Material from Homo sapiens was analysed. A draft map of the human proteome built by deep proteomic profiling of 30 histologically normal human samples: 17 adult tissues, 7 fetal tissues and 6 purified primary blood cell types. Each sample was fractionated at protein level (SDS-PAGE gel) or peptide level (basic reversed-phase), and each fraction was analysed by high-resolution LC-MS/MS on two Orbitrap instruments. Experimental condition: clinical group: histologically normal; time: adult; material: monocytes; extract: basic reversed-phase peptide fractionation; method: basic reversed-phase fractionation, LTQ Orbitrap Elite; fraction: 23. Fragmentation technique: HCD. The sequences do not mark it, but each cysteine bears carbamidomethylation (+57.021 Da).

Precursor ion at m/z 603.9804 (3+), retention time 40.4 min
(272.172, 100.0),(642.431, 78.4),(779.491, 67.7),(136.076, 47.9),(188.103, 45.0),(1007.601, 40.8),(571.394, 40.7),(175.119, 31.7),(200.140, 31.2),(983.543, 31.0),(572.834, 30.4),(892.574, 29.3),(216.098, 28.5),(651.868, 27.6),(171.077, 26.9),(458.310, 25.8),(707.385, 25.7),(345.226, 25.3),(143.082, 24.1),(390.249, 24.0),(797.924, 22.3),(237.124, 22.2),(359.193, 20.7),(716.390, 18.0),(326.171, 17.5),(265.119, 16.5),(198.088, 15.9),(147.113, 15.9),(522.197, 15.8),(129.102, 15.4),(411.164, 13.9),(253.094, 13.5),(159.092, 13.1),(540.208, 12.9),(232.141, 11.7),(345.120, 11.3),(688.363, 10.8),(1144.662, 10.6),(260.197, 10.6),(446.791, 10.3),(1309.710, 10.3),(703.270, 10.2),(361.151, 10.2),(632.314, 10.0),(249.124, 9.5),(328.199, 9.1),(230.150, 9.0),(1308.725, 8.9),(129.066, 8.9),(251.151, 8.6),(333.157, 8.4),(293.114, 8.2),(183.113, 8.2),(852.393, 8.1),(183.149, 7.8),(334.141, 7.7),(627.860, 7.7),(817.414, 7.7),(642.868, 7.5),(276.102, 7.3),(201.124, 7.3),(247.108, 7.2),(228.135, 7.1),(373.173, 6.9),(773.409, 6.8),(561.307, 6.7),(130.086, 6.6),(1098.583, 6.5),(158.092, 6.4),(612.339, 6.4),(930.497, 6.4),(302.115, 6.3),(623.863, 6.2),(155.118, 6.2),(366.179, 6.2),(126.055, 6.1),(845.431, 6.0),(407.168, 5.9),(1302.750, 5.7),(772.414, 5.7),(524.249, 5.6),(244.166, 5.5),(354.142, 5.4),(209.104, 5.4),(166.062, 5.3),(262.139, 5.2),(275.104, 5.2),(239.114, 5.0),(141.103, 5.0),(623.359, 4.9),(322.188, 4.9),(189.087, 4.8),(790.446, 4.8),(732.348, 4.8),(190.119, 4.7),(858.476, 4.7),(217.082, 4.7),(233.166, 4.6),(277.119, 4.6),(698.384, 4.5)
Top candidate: NTYEGTHDIHALILGR [very strong]
PTMs: none | Chemical formula: C79H124N24O25 | Calculated monoisotopic mass: 1808.9169 Da | Explained intensity: 56% | Bond coverage: 14 of 15 | Source protein: Glutaryl-CoA dehydrogenase, mitochondrial (GCDH, Q92947) | Measured neutral mass: 1808.919 Da | Order not shown by the fragments: N1-T2
Fragment assignments:
mz,ion
642.431,y6
779.491,y7
136.076,imm Y
188.103,a2
1007.601,y9
571.394,y5
175.119,y1
572.834,y10^2
892.574,y8
216.098,b2
651.868,y12^2
458.310,y4
707.385,y13-H2O^2
345.226,y3
390.249,y7^2
797.924,y14^2
237.124,internal TY-CO
716.390,y13^2
265.119,internal TY
198.088,b2-H2O
411.164,internal GTHD
253.094,internal HD
232.141,y2
1144.662,y10
446.791,y8^2
361.151,b3-H2O
328.199,y3-NH3
251.151,internal IH
293.114,internal YE
642.868,y12-H2O^2
247.108,internal TY-H2O
158.092,y1-NH3
623.863,y11^2 13C
366.179,internal HDI
354.142,internal THD
209.104,internal HA
275.104,internal YE-H2O
239.114,internal TH
623.359,y11^2
322.188,internal IHA